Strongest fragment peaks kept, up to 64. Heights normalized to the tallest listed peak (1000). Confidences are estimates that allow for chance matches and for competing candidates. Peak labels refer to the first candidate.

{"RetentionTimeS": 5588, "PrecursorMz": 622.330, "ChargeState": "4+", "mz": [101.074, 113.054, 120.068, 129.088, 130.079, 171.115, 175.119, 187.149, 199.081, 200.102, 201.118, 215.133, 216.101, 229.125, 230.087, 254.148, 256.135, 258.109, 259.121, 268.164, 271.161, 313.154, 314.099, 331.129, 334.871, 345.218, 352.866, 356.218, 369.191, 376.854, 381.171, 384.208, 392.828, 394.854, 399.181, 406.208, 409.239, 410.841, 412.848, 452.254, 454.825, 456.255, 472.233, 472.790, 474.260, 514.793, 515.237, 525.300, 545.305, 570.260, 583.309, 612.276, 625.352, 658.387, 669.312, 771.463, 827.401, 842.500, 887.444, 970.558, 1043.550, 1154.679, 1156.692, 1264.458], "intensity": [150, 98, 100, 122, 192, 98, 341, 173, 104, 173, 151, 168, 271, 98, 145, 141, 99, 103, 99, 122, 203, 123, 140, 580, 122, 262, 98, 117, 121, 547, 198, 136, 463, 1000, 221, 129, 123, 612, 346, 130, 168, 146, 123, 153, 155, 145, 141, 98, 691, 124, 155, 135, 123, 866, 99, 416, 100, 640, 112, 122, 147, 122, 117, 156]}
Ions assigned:
175.119	y_1 +R
345.218	y_3 +GL
474.260	y_4 +E
545.305	y_5 +A
658.387	y_6 +I
771.463	y_7 +L
842.500	y_8 +A
970.558	y_9 +Q
1154.679	y_11 +LA
216.101	b_2 +TN
331.129	b_3 +D
515.237	b_5 +IA
456.255	y_4-H2O
229.125	y_4-NH3 2+
314.099	b_3-NH3
Assignment: TNDIAGDGTTTATLLAQALIAEGLR
Conf.: confident
Runners-up: none in contention
Theoretical neutral mass: 2485.3024 Da
Intensity explained: 36%
Cleavages seen: 12 of 24
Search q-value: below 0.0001
Source protein: Chaperonin GroEL 1 (groEL1, Q8NSS0)
Location: 80-104
Taxon: Corynebacterium glutamicum
Measured neutral mass: 2485.291 Da
Residues whose order the peaks leave open: T1-N2, I4-A5, G6-L14, L15-A16, G23-L24

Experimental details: The sample was taken from Corynebacterium glutamicum ATCC 13032. Sample conditions: strain: ATCC 13032; genotype: wild type; material: cells; medium: glucose minimal medium; time: late exponential phase; treatment: regular iron; dose: 36 µM iron. Enzyme used for proteolysis: trypsin. Which instrument? TripleTOF 6600.